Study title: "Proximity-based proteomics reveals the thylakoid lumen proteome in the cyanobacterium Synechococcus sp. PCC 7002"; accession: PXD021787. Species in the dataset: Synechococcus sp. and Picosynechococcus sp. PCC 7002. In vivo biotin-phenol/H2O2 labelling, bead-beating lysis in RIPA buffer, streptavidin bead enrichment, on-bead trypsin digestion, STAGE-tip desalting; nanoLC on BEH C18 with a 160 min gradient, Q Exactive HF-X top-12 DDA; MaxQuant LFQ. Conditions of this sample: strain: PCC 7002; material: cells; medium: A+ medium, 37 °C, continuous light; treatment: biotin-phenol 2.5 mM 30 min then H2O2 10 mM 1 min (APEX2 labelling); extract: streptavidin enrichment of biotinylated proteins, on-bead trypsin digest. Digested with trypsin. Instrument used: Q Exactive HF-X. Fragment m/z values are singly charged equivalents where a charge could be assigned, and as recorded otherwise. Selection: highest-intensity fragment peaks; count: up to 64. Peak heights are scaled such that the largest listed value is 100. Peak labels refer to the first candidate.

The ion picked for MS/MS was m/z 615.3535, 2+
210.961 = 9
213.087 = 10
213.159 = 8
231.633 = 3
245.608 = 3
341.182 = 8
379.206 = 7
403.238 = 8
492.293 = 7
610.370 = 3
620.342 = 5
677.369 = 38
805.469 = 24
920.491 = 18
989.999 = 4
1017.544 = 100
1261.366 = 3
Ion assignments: {"y3+": 379.21, "y4+": 492.29, "y5+": 620.34, "y6+": 677.37, "y7+": 805.47, "y7++": 403.24, "y8+": 920.49, "y9+": 1017.54, "b2+": 213.16, "int(PD)": 213.09, "int(PDK)": 341.18}
Ranked matches:
1. LVPDKGQLGFR 0.99
Modifications: none; Precursor mass error: -0.3 ppm; Matched intensity: 91%; Cleavages seen: 7 of 10; Order taken from the database: L1-V2, G9-R11